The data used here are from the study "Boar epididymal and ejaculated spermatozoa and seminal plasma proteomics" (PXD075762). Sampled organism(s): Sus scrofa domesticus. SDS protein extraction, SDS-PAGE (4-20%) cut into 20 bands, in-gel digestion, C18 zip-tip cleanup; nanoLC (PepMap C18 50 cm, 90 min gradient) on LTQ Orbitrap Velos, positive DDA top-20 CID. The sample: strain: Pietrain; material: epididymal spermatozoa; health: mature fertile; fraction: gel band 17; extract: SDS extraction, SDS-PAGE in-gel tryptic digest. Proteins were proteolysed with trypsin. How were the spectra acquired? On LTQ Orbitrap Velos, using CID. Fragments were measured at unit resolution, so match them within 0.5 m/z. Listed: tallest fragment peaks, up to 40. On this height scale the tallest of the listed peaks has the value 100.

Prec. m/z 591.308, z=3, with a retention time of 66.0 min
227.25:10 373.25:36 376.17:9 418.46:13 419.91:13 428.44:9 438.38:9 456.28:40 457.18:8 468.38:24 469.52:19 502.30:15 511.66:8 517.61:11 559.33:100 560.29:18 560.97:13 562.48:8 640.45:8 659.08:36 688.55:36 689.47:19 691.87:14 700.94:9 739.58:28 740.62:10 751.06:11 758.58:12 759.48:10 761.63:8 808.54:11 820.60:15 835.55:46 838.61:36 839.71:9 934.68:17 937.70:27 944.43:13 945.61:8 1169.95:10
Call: VGDAIPSVVVFEGEPEK
Probability correct: 0.99
Theoretical neutral mass: 1770.9040 Da
Matched intensity: 77%
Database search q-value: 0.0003
Measured neutral mass: 1770.902 Da
Ions assigned:
| m/z | ion |
|---|---|
| 373.25 | y3+ |
| 418.46 | y7++ |
| 419.91 | b9++ |
| 428.44 | a5+ |
| 438.38 | b5-H2O+ |
| 456.28 | b5+ |
| 457.18 | b5+ isotope |
| 502.30 | y4+ |
| 517.61 | y9++ |
| 559.33 | y5+ |
| 560.29 | y5+ isotope |
| 640.45 | b7+ |
| 659.08 | y12++ |
| 688.55 | y6+ |
| 689.47 | y6+ isotope |
| 739.58 | b8+ |
| 740.62 | b8+ isotope |
| 751.06 | y14++ |
| 808.54 | y15++ |
| 820.60 | b9-H2O+ |
| 835.55 | y7+ |
| 838.61 | b9+ |
| 839.71 | b9+ isotope |
| 934.68 | y8+ |
| 937.70 | b10+ |